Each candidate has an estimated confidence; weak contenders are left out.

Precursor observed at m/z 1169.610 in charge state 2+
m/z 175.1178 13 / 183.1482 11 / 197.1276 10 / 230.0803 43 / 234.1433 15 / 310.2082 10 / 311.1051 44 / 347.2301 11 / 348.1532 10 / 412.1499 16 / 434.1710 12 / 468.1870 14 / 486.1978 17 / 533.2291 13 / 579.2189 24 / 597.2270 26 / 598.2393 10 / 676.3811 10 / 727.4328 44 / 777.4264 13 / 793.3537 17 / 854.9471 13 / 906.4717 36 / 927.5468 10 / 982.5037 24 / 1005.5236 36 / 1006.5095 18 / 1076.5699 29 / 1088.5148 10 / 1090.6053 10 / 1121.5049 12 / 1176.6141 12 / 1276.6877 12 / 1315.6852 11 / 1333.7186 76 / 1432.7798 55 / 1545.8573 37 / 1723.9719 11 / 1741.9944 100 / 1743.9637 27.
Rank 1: YM(ox)TGQPVLVGTVAVETSELISK - 0.99
PTMs: oxidation on M2 | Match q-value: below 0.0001 | Source protein: Protein translocase subunit SecA (secA, A0ABM5M1H7) | Species: Bacillus atrophaeus | Measured neutral mass: 2337.205 Da
Ion assignments: 197.1276 int PV | 234.1433 y2 | 310.2082 int PVL | 311.1051 b2 | 347.2301 y3 | 348.1532 b3-64 | 412.1499 b3 | 434.1710 int M(ox)TGQ | 533.2291 b5-64 | 579.2189 b5-18 | 597.2270 b5 | 676.3811 y6 | 777.4264 y7 | 793.3537 b7 | 906.4717 y8 | 1005.5236 b9 | 1076.5699 y10 | 1276.6877 y12 | 1315.6852 b13-18 | 1333.7186 y13 | 1432.7798 y14 | 1545.8573 y15 | 1723.9719 y17-18 | 1741.9944 y17

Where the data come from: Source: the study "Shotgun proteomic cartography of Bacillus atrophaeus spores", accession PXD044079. Taxonomy: Bacillus atrophaeus ATCC 9372. Conditions of this sample: strain: ATCC 9372; material: spores; extract: SDS-PAGE single band, trypsin digest. Digestion of the proteins employed trypsin. The mass spectrometer was Q Exactive HF.